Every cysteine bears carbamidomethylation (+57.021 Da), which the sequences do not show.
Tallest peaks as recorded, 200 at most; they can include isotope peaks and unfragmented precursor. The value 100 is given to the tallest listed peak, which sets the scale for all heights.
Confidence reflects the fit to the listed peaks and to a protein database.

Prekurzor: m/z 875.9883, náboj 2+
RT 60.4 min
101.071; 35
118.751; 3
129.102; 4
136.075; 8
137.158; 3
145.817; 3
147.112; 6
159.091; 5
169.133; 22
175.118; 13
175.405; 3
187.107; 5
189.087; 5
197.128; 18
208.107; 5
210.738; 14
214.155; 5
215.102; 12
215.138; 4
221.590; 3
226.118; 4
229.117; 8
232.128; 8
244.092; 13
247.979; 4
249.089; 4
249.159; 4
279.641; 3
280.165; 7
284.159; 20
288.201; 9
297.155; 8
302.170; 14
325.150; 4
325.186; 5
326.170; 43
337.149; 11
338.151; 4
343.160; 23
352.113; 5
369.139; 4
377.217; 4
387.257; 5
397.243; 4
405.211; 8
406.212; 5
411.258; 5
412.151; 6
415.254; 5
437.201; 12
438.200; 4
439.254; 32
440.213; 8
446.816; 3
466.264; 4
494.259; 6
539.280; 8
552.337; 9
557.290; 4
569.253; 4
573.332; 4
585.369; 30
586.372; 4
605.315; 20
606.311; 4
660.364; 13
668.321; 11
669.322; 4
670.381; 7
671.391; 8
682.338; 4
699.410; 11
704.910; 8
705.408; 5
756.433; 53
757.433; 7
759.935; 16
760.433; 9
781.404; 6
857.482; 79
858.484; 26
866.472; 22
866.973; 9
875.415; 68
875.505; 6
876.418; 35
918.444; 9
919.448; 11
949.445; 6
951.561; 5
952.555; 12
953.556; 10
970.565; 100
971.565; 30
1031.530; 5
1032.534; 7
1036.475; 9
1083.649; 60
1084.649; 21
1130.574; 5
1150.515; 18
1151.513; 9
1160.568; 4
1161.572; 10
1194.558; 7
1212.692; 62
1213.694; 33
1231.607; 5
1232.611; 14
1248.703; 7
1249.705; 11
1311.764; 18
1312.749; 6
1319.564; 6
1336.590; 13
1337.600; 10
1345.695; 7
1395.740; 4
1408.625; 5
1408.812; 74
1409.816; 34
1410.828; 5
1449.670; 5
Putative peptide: VDQPVEIITGNPTVIR
Estimated probability: 99%
Other possibilities: n/a
Modifications: none
Chemical formula: C77H131N21O25
Calculated mass: 1749.9625 Da
Precursor mass error: -0.3 ppm
Explained intensity: 61%
Backbone bonds with an ion: 12 of 15
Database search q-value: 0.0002
Neutral mass: 1749.962 Da
Order not fixed by the main ion series: V1-D2, P12-V14
Peak annotations: 101.071 = imm(Q); 169.133 = internal PV-28; 175.118 = y1; 187.107 = a2; 197.128 = internal PV; 215.102 = b2; 215.138 = internal IT; 226.118 = internal QP; 229.117 = internal VE; 244.092 = internal DQ; 288.201 = y2; 325.150 = b3-18; 325.186 = internal QPV; 326.170 = internal PVE; 343.160 = b3; 411.258 = internal PTVI; 439.254 = internal PVEI; 440.213 = b4; 539.280 = b5; 552.337 = internal PVEII; 585.369 = y5; 586.372 = y5+i; 668.321 = b6; 669.322 = b6+i; 699.410 = y6; 704.910 = y13^2; 705.408 = y13^2+i; 756.433 = y7; 757.433 = y7+i; 759.935 = y14-18^2; 760.433 = y14-18^2+i; 781.404 = b7; 857.482 = y8; 858.484 = y8+i; 952.555 = y9-18; 953.556 = y9-18+i; 970.565 = y9; 971.565 = y9+i; 1083.649 = y10; 1084.649 = y10+i; 1212.692 = y11; 1213.694 = y11+i; 1311.764 = y12; 1408.812 = y13; 1409.816 = y13+i; 1410.828 = y13+2i

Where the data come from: The biological source of the sample is Actinia fragacea. For digestion, trypsin was used. Mass spectrometer: Q Exactive HF.